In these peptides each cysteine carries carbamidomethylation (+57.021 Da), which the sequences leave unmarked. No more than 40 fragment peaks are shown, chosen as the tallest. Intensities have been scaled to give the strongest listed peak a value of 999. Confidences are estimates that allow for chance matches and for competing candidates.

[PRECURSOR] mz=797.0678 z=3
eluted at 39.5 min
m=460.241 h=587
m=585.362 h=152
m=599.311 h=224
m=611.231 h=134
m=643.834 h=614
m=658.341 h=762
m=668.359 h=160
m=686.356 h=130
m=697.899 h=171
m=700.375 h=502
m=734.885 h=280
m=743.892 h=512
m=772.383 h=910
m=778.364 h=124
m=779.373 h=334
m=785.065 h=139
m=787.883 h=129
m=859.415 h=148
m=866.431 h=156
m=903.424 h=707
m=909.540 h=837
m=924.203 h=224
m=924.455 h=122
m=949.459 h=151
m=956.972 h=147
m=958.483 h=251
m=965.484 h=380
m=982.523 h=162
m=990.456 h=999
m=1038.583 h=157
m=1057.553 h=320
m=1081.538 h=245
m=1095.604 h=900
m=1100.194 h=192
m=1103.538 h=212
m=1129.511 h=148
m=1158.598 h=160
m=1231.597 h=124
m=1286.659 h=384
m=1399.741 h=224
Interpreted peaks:
460.241,y4
658.341,y6
772.383,y7
903.424,y8
990.456,y9
1103.538,y10
1231.597,y12
1081.538,y21²⁺
859.415,b8
958.483,b9
1057.553,b10
1158.598,b11
1286.659,b13
1399.741,b14
Interpretation: VQSSTLNEVVTGAISMNPTPTDK
How sure: confident
Modifications: none
Monoisotopic mass: 2388.1843 Da
Share of listed intensity explained: 46%
Bond coverage: 11 of 22
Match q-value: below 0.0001
Species: Staphylococcus aureus

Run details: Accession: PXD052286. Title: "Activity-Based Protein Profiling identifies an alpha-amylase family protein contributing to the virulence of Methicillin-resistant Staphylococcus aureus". Sampled organism(s): Staphylococcus aureus. For digestion, trypsin was used. Note that the data were acquired on LTQ Orbitrap with CID fragmentation.